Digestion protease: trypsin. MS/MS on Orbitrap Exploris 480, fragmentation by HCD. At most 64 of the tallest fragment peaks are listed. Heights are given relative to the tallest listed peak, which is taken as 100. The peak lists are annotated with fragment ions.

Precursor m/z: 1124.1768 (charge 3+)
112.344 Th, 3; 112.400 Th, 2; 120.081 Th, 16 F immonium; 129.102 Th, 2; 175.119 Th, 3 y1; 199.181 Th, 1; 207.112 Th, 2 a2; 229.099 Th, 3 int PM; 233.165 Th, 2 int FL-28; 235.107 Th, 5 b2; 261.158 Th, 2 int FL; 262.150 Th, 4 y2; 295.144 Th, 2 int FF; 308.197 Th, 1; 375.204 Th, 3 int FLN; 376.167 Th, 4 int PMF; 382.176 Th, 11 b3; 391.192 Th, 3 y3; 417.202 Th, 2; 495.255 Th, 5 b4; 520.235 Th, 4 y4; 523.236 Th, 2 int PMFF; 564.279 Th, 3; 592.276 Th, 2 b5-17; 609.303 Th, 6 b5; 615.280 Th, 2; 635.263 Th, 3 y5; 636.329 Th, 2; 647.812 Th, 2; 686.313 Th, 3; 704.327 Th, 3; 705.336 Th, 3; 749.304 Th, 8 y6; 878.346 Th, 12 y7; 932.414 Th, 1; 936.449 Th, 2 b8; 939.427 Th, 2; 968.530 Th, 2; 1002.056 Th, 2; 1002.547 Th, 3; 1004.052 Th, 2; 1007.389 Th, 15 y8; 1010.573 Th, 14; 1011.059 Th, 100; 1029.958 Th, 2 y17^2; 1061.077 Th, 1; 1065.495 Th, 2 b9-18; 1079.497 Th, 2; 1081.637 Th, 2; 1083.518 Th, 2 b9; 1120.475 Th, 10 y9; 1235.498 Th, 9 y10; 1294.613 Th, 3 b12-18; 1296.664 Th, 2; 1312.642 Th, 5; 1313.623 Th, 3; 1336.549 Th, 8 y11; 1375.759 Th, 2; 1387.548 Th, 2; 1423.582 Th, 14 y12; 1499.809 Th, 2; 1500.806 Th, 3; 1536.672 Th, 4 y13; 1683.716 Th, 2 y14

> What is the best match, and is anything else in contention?
AYFLNPETFGTAPMFFLSTDLEENDEESR
Confidence: 99%
Lower-ranked matches: none